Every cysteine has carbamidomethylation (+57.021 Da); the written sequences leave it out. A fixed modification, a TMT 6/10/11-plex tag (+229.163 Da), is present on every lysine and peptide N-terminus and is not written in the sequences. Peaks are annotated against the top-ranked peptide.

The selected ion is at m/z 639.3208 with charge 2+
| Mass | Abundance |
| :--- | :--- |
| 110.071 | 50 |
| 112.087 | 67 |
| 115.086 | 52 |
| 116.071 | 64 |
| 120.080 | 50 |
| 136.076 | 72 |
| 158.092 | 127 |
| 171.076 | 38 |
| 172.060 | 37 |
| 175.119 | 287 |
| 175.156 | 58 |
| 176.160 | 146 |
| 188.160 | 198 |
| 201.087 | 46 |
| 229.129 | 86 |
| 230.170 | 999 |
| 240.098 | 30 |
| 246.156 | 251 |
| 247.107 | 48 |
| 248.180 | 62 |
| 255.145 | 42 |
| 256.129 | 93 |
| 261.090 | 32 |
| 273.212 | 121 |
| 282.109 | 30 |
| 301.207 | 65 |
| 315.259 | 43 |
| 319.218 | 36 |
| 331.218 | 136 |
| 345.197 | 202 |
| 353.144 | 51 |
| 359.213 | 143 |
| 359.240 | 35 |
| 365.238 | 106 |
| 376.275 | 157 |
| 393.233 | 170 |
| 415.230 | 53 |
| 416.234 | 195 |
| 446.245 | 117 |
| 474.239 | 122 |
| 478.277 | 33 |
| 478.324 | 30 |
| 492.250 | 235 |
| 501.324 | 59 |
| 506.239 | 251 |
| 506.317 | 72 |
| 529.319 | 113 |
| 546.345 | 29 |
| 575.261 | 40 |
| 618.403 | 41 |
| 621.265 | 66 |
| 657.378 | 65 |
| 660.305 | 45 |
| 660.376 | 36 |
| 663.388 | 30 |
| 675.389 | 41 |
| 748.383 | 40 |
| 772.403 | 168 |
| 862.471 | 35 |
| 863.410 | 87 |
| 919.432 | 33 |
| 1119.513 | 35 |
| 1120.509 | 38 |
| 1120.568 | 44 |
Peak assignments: 175.119 (y1), 246.156 (y2), 506.239 (y4), 621.265 (y5), 919.432 (y8), 359.213 (b1), 416.234 (b2), 529.319 (b3), 657.378 (b4), 772.403 (b5), 158.092 (y1-NH3), 229.129 (y2-NH3), 331.218 (a1), 501.324 (a3), 112.087 (imm. R-NH3), 230.170 (cleaved tag)
Rank 1: EGLQN[Deamidated]MEAR (0.99)
Chemical formula: C49[13C]4H89N14[15N]O19S
Theoretical neutral mass: 1276.6284 Da
Precursor mass error: -1.1 ppm
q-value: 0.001
Protein: Stress-induced-phosphoprotein 1 (STIP1, P31948)
Position in protein: 110-118
Order taken from the database: M6-E7

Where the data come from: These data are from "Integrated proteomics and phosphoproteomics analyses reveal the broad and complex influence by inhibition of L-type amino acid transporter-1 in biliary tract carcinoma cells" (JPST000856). Species of origin: Homo sapiens. The sample: strain: KKU-213; material: biliary tract cancer cells; extract: whole proteome. The digesting enzyme was trypsin. The experiment used Q Exactive as its mass spectrometer.